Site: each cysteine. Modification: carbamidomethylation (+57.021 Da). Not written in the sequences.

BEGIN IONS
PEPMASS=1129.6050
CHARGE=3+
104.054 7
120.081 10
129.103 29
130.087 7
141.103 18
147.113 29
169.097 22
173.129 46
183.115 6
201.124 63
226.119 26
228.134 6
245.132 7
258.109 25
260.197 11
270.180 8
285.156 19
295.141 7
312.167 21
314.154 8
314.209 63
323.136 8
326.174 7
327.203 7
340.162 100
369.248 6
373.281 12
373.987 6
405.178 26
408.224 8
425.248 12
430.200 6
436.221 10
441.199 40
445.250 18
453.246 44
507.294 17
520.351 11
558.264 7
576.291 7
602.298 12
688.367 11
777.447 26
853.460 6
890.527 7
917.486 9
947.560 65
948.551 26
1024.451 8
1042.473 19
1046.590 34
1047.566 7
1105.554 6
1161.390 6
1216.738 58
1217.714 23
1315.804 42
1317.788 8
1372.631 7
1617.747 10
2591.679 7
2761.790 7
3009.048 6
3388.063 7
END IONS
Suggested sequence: TVLMMGGKVEPIDDM[Oxidation]PAGNIVGLVGIDQFLLK
Confidence: 0.85
Modifications: oxidation on M15
Elemental formula: C151H252N36O45S3
Mass error: +6.9 ppm
Cleavages seen: 8 of 31
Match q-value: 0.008
Source protein: Elongation factor 2 (cot-3, Q96X45)
Order not fixed by the main ion series: T1-V2, G6-Q28
Interpreted peaks:
m/z 340.16: internal PAGN
m/z 314.21: b3
m/z 201.12: b2
m/z 173.13: a2
m/z 453.25: internal PAGNI
m/z 441.20: internal PIDD
m/z 129.10: y1-H2O
m/z 147.11: y1
m/z 226.12: internal PAG
m/z 285.16: internal GNI
m/z 445.25: b4
m/z 373.28: y3
m/z 520.35: y4
m/z 260.20: y2
m/z 120.08: immonium F
m/z 270.18: internal IVG
m/z 576.29: b5
m/z 104.05: immonium M
m/z 130.09: y1-NH3
m/z 327.20: internal NIV
m/z 326.17: internal VEP
m/z 369.25: internal VGLV
m/z 183.12: b2-H2O

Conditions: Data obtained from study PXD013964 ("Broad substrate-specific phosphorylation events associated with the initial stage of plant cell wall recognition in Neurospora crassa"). Sample organism: Neurospora crassa. The sample: strain: FGSC 2489; genotype: wild type; medium: Vogel's salts, pre-grown on 2% sucrose; treatment: cellobiose; dose: 0.5%; time: 2 minute. Proteins were digested with trypsin. Mass spectrometer used: Q Exactive.